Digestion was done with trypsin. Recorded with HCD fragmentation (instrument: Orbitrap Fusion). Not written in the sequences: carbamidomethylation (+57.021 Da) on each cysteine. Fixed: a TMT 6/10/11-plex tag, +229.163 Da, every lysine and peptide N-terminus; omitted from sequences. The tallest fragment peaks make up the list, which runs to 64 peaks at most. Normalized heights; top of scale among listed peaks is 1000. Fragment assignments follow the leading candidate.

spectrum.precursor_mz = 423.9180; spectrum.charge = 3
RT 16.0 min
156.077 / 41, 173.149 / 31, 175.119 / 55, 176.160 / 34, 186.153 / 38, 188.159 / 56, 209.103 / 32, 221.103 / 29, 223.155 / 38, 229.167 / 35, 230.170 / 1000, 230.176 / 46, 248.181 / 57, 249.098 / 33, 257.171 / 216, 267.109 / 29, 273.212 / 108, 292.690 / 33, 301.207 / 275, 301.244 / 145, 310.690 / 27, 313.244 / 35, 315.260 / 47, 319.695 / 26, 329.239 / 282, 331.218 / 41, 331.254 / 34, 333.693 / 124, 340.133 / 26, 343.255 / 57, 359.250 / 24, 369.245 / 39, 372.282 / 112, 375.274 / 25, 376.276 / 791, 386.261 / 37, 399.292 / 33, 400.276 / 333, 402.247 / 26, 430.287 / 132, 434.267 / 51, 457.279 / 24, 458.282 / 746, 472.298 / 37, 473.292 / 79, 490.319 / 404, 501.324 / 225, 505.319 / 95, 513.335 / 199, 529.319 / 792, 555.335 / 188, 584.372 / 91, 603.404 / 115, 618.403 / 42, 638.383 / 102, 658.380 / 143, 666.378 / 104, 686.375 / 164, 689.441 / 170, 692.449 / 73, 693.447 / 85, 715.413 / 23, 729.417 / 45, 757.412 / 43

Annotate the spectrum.
376.276 -> y1 +K | 513.335 -> y2 +H | 257.171 -> y2²⁺ | 584.372 -> y3 +A | 292.690 -> y3²⁺ | 715.413 -> y4 +M | 329.239 -> b1 +V | 458.282 -> b2 +E | 555.335 -> b3 +P | 686.375 -> b4 +M | 757.412 -> b5 +A | 359.250 -> y1-NH3 | 301.244 -> a1 | 430.287 -> a2 | 658.380 -> a4 | 729.417 -> a5 | 230.170 -> cleaved tag

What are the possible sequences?
- VEPMAHK, probability 0.99

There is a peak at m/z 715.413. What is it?
Identity of m/z 715.413: y4 - the last 4 residues (MAHK), charge 1+.

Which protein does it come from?
Erythrocyte membrane protein band 4.1-like 2 (Epb41l2, A0A0G2K162), residues 770 to 776.